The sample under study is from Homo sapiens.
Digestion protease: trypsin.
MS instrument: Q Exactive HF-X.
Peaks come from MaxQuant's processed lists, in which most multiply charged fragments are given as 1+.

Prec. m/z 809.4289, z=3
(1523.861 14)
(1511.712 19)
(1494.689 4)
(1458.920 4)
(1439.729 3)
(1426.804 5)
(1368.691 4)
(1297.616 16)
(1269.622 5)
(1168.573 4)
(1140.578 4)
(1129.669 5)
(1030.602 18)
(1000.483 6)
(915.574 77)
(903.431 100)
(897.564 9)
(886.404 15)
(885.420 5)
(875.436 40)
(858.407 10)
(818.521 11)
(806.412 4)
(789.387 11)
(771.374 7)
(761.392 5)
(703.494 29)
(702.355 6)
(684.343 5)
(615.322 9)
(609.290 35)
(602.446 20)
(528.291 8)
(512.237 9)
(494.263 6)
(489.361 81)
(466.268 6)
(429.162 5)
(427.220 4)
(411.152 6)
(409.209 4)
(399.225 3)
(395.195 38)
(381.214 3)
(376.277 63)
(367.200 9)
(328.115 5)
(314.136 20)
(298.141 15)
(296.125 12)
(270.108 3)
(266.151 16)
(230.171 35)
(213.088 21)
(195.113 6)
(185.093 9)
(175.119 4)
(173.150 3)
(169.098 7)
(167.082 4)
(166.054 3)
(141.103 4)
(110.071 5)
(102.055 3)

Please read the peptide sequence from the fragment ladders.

The precursor's neutral mass is 2425.265 Da, given m/z 809.4289 and charge 3+.

y series from the C-terminal end, starting value H2O + H+ (19.018):
y1 376.277: +357.259 = K(+229.16)
y2 489.361: +113.084 = L/I
y3 602.446: +113.085 = L/I
y4 703.494: +101.048 = T
y5 818.521: +115.027 = D
y6 915.574: +97.053 = P
y7 1030.602: +115.028 = D
y8 1129.669: +99.067 = V
y? 1426.804: +297.135 = an open gap
y? 1523.861: +97.057 = P
What is left from the last y ion to MH+: 902.41 = an open gap

From a start of one proton (1.007), the b ions read from the N-terminal end:
b? 528.291: +527.284 = an open gap
b? 615.322: +87.031 = S
b? 702.355: +87.033 = S
b? 789.387: +87.032 = S
b? 903.431: +114.044 = N
b? 1000.483: +97.052 = P
b? 1168.573: +168.090 = perhaps A + P (order unknown)
b? 1297.616: +129.043 = E
b? 1511.712: +214.096 = perhaps D + V (order unknown)

These singly charged ions give only part of the sequence: <gap 527.284>SSSNP<gap 168.090>EVDPDTLLK(tmt). Each L may be isoleucine.

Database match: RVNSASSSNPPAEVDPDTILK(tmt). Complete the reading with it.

527.284 = RVNSA (calculated 527.282)
168.090 = PA (calculated 168.090)
Calculated mass 2425.265 Da; observed 2425.265 Da.

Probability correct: 0.99
Fragment ions: Imm-E (102.055), internal PA-CO (141.103), internal PA (169.098), internal DP-CO (185.093), internal PP (195.113), internal DP (213.088), whole tag (230.171), internal PPA (266.151), internal PDT-H2O (296.125), internal PAE (298.141), internal PDT (314.136), internal DPD (328.115), y1 (376.277), b8++ (395.195), internal PDTI (427.220), internal DPDT (429.162), y2 (489.361), internal PPAEV (494.263), internal PAEVD (512.237), b5 (528.291), y3 (602.446), internal PPAEVD (609.290), b6 (615.322), b7-H2O (684.343), b7 (702.355), y4 (703.494), a8 (761.392), b8-H2O (771.374), b8 (789.387), y5 (818.521), a9 (875.436), b9-H2O (885.420), b9-NH3 (886.404), y6-H2O (897.564), b9 (903.431), y6 (915.574), b10 (1000.483), y7 (1030.602), y8 (1129.669), a12 (1140.578), b12 (1168.573), a13 (1269.622), b13 (1297.616), y11 (1426.804), b15-NH3 (1494.689), b15 (1511.712), y12 (1523.861)